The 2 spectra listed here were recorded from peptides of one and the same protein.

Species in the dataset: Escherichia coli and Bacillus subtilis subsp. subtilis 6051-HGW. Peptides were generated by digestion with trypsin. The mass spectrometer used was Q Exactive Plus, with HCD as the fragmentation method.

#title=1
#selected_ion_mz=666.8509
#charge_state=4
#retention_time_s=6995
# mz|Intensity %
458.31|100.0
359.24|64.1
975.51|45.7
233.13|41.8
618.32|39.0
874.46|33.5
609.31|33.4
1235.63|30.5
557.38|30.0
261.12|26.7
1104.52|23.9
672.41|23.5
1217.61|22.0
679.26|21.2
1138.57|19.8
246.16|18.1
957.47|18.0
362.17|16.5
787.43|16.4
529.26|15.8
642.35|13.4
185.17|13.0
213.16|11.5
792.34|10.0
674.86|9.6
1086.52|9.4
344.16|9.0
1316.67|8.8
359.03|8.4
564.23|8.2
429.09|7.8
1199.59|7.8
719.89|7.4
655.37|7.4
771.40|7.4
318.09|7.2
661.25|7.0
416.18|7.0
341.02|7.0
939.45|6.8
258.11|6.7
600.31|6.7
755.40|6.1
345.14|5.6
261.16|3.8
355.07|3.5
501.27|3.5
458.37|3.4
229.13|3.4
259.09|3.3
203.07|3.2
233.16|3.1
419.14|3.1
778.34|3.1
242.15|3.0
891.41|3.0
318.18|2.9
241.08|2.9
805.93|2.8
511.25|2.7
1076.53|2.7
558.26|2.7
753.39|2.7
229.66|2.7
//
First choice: ASEQLLEEGFIVLPYTSDDVVLAR
Reliability: very high
Peak labels: 458.31 y4+, 359.24 y3+, 975.51 y9+, 233.13 internal PY-CO, 618.32 y11++, 874.46 y8+, 609.31 y11-H2O++, 1235.63 y11+, 557.38 y5+, 261.12 internal PY, 1104.52 b10+, 672.41 y6+, 1217.61 b11+, 679.26 internal PYTSDD, 1138.57 y10+, 246.16 y2+, 362.17 internal PYT, 787.43 y7+, 529.26 b5+, 642.35 b6+, 185.17 internal IV-CO, 213.16 internal IV, 674.86 y12++, 1086.52 b10-H2O+, 344.16 internal PYT-H2O, 1316.67 b12+, 564.23 internal PYTSD, 1199.59 b11-H2O+, 655.37 y6-NH3+, 771.40 b7+, 318.09 internal SDD, 416.18 b4+, 939.45 b9-H2O+, 258.11 internal EQ, 345.14 internal SEQ, 501.27 a5+, 229.13 y2-NH3+, 259.09 internal EE, 203.07 internal SD, 419.14 internal TSDD, 242.15 internal QL, 318.18 internal GFI, 241.08 internal EE-H2O, 511.25 b5-H2O+, 1076.53 a10+, 753.39 b7-H2O+, 229.66 y4++

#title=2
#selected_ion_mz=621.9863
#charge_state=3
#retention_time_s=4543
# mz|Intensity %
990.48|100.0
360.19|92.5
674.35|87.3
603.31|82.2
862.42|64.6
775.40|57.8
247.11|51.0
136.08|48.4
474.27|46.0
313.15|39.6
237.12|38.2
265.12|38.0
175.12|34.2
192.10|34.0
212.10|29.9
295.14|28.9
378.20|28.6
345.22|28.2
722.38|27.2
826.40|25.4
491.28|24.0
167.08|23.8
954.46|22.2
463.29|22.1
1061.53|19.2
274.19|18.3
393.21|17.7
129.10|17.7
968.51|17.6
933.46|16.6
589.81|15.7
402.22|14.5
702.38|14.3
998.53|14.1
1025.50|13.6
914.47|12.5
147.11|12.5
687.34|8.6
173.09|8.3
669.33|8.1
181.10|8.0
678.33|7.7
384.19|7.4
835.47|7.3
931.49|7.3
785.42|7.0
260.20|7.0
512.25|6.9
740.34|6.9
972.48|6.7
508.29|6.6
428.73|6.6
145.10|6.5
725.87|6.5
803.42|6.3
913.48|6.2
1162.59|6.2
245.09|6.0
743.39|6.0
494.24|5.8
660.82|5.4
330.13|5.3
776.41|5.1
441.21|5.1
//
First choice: YTLLPNTAGASTAEEAVR
Reliability: very high
Peak labels: 990.48 y10+, 360.19 b3-H2O+, 674.35 y6+, 603.31 y5+, 862.42 y8+, 775.40 y7+, 247.11 b2-H2O+, 136.08 immonium Y, 474.27 y4+, 313.15 internal PNT, 237.12 a2+, 265.12 b2+, 175.12 y1+, 212.10 internal PN, 295.14 internal PNT-H2O, 378.20 b3+, 345.22 y3+, 491.28 b4+, 463.29 a4+, 1061.53 y11+, 274.19 y2+, 933.46 y9+, 702.38 b6+, 914.47 b9-NH3+, 687.34 y14++, 173.09 internal TA, 678.33 y14-H2O++, 384.19 internal PNTA, 931.49 b9+, 785.42 b7-H2O+, 512.25 internal PNTAGA, 972.48 y10-H2O+, 145.10 internal TA-CO, 803.42 b7+, 913.48 b9-H2O+, 330.13 internal AEE, 441.21 internal PNTAG
Apparently also in the isolation window: M[Oxidation]PYIVDVYAR, 2+, precursor 621.81. Ions: 245.09 b2+, 508.29 y4+, 722.38 y6+, 835.47 y7+, 998.53 y8+

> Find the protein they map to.
Thiazole synthase (thiG, O31618, Bacillus subtilis).

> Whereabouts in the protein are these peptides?
YTLLPNTAGASTAEEAVR (66-83), ASEQLLEEGFIVLPYTSDDVVLAR (118-141).

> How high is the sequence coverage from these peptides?
42 of 256 residues covered (16%).